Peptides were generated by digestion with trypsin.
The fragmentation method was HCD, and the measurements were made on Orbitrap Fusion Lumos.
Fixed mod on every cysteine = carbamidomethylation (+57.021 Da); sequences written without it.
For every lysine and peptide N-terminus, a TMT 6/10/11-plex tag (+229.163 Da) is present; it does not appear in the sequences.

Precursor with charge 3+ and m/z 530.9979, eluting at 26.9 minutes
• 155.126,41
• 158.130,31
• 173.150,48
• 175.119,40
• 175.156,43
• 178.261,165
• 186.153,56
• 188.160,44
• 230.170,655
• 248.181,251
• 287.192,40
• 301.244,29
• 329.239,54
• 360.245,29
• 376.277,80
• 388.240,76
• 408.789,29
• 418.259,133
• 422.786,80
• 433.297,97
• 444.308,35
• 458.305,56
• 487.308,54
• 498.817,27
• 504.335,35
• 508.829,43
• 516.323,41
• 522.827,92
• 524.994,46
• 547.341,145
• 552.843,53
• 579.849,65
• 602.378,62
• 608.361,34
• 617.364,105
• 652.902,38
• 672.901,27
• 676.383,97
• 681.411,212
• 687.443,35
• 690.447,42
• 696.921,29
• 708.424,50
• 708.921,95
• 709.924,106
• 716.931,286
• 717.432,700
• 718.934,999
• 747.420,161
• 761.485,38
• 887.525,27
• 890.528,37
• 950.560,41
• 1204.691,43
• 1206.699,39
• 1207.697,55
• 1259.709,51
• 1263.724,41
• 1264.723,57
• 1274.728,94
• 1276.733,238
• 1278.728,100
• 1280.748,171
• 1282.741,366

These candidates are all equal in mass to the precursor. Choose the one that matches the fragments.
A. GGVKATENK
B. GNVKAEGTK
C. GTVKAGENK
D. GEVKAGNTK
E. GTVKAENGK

Answer: E
Series b and y, matched ions: 4 for A, 4 for B, 12 for C, 4 for D and 16 for E.

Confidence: 0.99
Explained peaks:
ion	m/z
cleaved tag	230.170
b1	287.192
a2	360.245
y1	376.277
b2	388.240
b4++	422.786
y2	433.297
b5++	458.305
b3	487.308
b6++	522.827
parent-H2O+++	524.994
y3	547.341
y6++	552.843
b7++	579.849
y7++	602.378
b8++	608.361
y8++	652.902
y4	676.383
y5	747.420